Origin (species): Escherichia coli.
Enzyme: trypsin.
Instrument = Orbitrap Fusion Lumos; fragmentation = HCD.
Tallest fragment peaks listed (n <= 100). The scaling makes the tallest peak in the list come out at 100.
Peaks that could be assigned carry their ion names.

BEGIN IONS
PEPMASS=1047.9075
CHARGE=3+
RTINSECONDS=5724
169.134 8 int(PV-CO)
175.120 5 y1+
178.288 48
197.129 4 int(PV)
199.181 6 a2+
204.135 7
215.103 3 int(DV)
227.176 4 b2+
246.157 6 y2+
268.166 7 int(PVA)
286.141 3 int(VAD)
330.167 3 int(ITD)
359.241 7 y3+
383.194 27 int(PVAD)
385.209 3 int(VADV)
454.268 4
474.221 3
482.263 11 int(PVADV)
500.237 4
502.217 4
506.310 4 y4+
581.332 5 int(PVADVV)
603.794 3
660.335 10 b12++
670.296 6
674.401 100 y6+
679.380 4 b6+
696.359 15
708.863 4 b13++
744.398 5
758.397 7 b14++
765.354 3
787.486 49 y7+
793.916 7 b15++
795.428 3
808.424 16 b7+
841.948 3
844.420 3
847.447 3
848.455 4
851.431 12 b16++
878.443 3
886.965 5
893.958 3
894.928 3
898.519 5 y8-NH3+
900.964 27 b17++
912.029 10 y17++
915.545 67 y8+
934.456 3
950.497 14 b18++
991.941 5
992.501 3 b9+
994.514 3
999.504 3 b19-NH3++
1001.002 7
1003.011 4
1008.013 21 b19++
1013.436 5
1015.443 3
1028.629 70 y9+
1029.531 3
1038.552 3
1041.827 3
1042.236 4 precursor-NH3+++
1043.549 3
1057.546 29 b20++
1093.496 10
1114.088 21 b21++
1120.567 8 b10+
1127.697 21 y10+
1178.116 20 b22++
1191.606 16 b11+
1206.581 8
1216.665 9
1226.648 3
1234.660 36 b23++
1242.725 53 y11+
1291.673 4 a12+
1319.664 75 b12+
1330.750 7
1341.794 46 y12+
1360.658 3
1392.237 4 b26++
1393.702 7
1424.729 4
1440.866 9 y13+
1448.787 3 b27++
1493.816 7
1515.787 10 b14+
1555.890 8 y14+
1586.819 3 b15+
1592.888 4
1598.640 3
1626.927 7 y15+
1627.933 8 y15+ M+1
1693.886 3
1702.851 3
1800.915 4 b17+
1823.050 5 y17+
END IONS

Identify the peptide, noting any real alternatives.
  IITDVHEPSQAQPVADVVDVIQLPAFLAR - 99%

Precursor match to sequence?
The mass error is +4.3 ppm, as the calculated m/z is 1047.9029.

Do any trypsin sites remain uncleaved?
Zero.

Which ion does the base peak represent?
The ion y6+ gives the peak at m/z 674.401; it corresponds to the last 6 residues (PAFLAR), charge 1+.